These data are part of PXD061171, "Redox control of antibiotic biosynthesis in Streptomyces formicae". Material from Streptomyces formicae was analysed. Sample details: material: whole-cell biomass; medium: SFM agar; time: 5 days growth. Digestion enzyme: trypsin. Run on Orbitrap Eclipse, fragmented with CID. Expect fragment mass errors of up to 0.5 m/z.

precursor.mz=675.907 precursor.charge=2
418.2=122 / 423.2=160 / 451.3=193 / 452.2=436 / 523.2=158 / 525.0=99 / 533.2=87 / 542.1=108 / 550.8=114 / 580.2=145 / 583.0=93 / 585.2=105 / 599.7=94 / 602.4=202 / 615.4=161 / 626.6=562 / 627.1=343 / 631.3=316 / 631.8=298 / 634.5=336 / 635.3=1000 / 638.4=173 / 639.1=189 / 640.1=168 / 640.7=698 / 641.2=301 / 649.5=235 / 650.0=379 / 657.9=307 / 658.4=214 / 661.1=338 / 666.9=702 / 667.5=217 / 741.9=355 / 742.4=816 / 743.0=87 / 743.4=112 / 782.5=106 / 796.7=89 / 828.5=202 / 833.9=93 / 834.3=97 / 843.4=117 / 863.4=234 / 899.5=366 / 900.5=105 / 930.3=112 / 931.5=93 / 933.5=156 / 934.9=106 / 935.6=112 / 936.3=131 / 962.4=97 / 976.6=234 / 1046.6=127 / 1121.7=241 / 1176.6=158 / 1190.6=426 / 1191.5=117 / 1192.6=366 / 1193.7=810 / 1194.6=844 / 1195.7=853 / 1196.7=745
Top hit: [TMTpro]-FAGPSVLLSR
ID confidence: 90%
PTMs: a TMTpro tag on the N-terminus; Elemental formula: C56[13C]7H104N14[15N]2O16; Theoretical neutral mass: 1349.7992 Da; Source protein: Arginine biosynthesis bifunctional protein ArgJ (argJ, A0A291QN89); Taxon: Streptomyces formicae; Neutral mass: 1349.799 Da
Matched peaks: 452.2 -> b1, 523.2 -> b2, 580.2 -> b3, 649.5 -> a4, 666.9 -> p-18^2, 828.5 -> y8, 863.4 -> b6, 899.5 -> y9, 900.5 -> y9 M+1, 976.6 -> b7, 1176.6 -> b9